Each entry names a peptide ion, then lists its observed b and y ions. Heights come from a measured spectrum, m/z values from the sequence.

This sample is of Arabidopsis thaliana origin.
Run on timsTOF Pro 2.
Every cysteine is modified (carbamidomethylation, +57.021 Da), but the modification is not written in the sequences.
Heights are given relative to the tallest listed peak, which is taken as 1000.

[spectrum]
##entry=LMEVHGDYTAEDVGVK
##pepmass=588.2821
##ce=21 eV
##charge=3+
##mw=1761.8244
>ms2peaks
(303.203 979) y3
(391.679 1000) b7 2+
(646.341 384) y6
(717.378 609) y7
(759.857 712) y14 2+
(825.377 726) y15 2+
(945.413 623) b8
(981.489 62) y9
(1046.461 445) b9

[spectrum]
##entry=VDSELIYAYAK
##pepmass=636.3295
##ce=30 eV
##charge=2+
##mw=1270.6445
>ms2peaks
(302.135 1000) b3
(381.213 473) y3
(615.314 564) y5
(728.398 290) y6
(841.482 328) y7
(1057.556 436) y9
(1172.583 683) y10

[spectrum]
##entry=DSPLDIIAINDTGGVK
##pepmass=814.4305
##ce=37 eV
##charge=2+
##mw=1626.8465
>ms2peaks
(528.230 789) b5
(576.299 711) y6
(641.314 797) b6
(690.342 1000) y7
(754.398 727) b7
(803.426 570) y8
(825.435 734) b8
(874.463 961) y9
(938.519 516) b9
(987.547 438) y10
(1100.631 688) y11
(1215.658 430) y12
(1268.637 648) b12
(1328.742 500) y13

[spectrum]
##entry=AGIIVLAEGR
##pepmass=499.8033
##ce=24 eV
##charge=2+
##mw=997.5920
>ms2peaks
(355.234 599) b4
(432.220 545) y4
(454.302 841) b5
(545.304 1000) y5
(567.386 364) b6
(644.373 962) y6
(757.457 758) y7

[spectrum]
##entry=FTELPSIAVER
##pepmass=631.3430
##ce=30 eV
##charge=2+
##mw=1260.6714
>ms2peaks
(249.123 392) b2
(378.166 418) b3
(474.267 325) y4
(491.250 240) b4
(588.303 342) b5
(674.383 312) y6
(771.436 1000) y7
(884.520 198) y8
(1013.563 312) y9
(1087.567 422) b10

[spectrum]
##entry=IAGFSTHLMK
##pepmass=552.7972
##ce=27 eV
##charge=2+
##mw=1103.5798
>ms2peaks
(391.237 647) y3
(528.296 285) y4
(629.344 399) y5
(714.357 206) b7
(716.376 424) y6
(863.444 320) y7
(920.466 1000) y8
(991.503 192) y9

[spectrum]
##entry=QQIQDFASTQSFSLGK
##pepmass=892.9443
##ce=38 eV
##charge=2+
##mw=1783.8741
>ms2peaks
(370.208 819) b3
(404.250 1000) y4
(638.351 674) y6
(760.362 652) b6
(766.409 717) y7
(831.400 652) b7
(867.457 304) y8
(954.489 471) y9
(1025.526 246) y10
(1172.595 362) y11
(1415.680 580) y13
(1528.764 594) y14

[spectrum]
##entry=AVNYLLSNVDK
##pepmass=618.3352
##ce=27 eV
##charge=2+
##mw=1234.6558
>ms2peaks
(262.140 500) y2
(285.156 435) b3
(361.208 354) y3
(448.219 360) b4
(561.303 162) b5
(562.283 1000) y5
(675.367 318) y6
(788.451 396) y7
(951.515 140) y8
(1065.557 513) y9
(1089.557 338) b10

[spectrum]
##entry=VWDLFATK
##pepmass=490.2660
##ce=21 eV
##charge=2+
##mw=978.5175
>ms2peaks
(286.155 1000) b2
(466.266 523) y4
(514.266 421) b4
(579.350 757) y5
(694.377 1000) y6
(880.456 804) y7

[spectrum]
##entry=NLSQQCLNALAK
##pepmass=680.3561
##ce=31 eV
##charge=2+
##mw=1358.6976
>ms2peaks
(228.134 513) b2
(443.225 744) b4
(516.314 697) y5
(571.283 322) b5
(629.398 454) y6
(789.429 230) y7
(844.398 665) b7
(917.487 665) y8
(1045.546 513) y9
(1132.578 1000) y10
(1245.662 349) y11

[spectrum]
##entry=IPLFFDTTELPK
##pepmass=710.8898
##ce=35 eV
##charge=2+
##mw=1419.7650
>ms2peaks
(324.228 704) b3
(471.297 536) b4
(587.340 584) y5
(618.365 568) b5
(688.388 584) y6
(950.483 200) y8
(1064.530 1000) b9
(1097.551 840) y9
(1210.635 712) y10

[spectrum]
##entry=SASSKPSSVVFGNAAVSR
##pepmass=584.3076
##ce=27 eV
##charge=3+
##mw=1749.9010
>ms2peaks
(361.219 726) y3
(432.257 1000) y4
(461.235 542) b5
(503.294 191) y5
(617.337 586) y6
(660.333 885) b14 2+
(674.358 803) y7
(732.352 433) b8
(796.923 783) y16 2+
(821.426 701) y8
(831.421 510) b9
(832.442 580) y17 2+
(920.495 656) y9
(930.489 408) b10
(1134.579 306) b12

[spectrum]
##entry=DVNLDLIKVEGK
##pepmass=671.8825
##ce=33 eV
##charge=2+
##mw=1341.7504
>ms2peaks
(204.134 865) y2
(215.103 878) b2
(329.146 1000) b3
(333.177 797) y3
(432.245 358) y4
(442.230 757) b4
(557.257 392) b5
(560.340 439) y5
(670.341 432) b6
(673.424 561) y6
(783.425 689) b7
(786.508 736) y7
(901.535 581) y8
(1010.588 162) b9
(1014.619 277) y9
(1128.662 541) y10
(1139.631 446) b10

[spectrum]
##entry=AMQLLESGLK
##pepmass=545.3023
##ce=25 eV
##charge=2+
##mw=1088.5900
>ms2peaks
(317.218 62) y3
(331.143 535) b3
(404.250 417) y4
(533.293 371) y5
(557.312 295) b5
(646.377 400) y6
(686.354 298) b6
(759.461 1000) y7
(887.520 377) y8